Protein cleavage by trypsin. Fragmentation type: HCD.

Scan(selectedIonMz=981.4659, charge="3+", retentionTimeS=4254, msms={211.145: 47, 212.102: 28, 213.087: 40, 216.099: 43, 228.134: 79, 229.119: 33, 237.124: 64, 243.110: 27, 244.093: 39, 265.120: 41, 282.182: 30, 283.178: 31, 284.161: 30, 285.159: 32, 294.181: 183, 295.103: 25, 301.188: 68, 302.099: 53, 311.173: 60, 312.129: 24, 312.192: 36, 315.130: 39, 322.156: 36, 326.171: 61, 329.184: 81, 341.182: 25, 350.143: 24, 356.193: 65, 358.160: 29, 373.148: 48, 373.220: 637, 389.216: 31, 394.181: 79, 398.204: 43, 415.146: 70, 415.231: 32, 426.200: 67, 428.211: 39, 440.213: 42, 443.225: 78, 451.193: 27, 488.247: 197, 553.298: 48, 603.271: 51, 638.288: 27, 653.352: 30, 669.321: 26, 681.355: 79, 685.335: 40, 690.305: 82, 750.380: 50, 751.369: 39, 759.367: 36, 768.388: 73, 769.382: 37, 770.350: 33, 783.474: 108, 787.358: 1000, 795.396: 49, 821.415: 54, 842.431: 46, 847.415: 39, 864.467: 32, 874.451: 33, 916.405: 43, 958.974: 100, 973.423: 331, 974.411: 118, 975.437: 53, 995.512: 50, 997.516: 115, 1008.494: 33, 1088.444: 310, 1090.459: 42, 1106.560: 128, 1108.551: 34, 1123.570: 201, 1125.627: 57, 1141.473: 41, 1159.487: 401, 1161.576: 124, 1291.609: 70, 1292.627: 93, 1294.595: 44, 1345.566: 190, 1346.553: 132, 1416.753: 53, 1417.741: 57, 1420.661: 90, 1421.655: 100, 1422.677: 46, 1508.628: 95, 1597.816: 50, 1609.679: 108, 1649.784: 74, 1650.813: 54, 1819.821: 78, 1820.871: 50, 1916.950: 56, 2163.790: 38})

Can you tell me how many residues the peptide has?
27 residues long.

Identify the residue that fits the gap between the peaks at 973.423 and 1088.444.
Here the gap is 115.021, a match for aspartate (D) with its residue mass of 115.027.

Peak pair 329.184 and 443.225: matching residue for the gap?
Difference 114.041, in line with asparagine (N) (residue mass 114.043).

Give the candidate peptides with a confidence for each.
GTGINPDLLNQPITYWADGEPSDDPTR, 0.99

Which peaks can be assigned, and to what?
{"787.358": "y7", "373.220": "y3", "1159.487": "y11", "973.423": "y9", "1088.444": "y10", "1123.570": "b11", "488.247": "y4", "1345.566": "y12", "294.181": "int. PIT-H2O", "1609.679": "y14", "1508.628": "y13", "690.305": "y6", "329.184": "b4", "228.134": "int. IN", "681.355": "int. PDLLNQ", "394.181": "y7++", "443.225": "b5", "1819.821": "y16", "768.388": "b8", "415.146": "int. PSDD", "301.188": "a4", "426.200": "b5-NH3", "356.193": "y3-NH3", "237.124": "int. TY-CO", "326.171": "int. PDL", "311.173": "b4-H2O", "1417.741": "b14-NH3", "302.099": "int. DGE", "1416.753": "b14-H2O", "603.271": "y5", "995.512": "b10", "750.380": "b8-H2O", "1597.816": "b15", "553.298": "int. PDLLN", "373.148": "int. WAD", "211.145": "int. PI", "216.099": "b3", "916.405": "y8", "440.213": "int. INPD", "265.120": "int. TY", "1141.473": "y11-H2O", "213.087": "int. PD", "244.093": "int. ADG", "751.369": "b8-NH3", "312.192": "int. PIT", "229.119": "int. DL", "415.231": "a5", "212.102": "int. NP", "243.110": "int. NQ"}
Likely also present: IAQDLEMYGVNYFEIR [z=2] - b4 428.211, y8 997.516, y10 1291.609, y11 1420.661